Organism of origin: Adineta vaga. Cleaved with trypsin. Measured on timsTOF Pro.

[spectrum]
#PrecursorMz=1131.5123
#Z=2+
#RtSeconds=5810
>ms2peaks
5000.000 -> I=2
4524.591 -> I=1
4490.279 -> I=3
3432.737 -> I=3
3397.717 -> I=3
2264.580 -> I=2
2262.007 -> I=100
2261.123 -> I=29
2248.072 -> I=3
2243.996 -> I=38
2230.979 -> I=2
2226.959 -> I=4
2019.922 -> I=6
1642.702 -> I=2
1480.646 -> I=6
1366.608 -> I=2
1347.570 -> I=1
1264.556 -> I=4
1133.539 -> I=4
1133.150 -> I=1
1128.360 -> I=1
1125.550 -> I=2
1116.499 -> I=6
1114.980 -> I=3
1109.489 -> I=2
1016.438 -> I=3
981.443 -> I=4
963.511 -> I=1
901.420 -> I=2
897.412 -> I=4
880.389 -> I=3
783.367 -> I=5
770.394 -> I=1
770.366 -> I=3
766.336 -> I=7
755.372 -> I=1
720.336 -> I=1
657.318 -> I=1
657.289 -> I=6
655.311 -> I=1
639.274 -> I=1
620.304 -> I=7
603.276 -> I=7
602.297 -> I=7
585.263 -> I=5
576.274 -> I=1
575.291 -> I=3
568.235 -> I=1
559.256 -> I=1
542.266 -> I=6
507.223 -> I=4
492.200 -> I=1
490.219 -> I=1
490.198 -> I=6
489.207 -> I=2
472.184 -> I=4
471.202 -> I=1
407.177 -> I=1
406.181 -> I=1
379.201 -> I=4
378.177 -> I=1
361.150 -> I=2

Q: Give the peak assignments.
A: y3 +MTK (379.20); y4 +Y (542.27); y5 +D (657.29); y6 +I (770.37); y7 +M (901.42); y8 +D (1016.44); y9^2+ +T (559.26); y10 +F (1264.56); y13 +YNT (1642.70); y16 +YTL (2019.92); b4 (507.22); b5 +L (620.30); b6 +Y (783.37); b7 +N (897.41); y5-H2O (639.27); y11-H2O (1347.57); b4-H2O (489.21); b4-NH3 (490.20); b5-H2O (602.30); b5-NH3 (603.28); b6-NH3 (766.34); b7-NH3 (880.39); b8-NH3 (981.44); a3 (378.18); a6 (755.37); p (2262.01)

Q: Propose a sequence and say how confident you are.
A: QNYTLYNTFTDMIDYMTK - 99%

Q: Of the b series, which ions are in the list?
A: b4, b5, b6 and b7.

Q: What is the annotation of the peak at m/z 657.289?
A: m/z 657.289 is due to y5, that is, the last 5 residues (DYMTK), charge 1+.

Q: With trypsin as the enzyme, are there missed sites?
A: Missed sites: 0.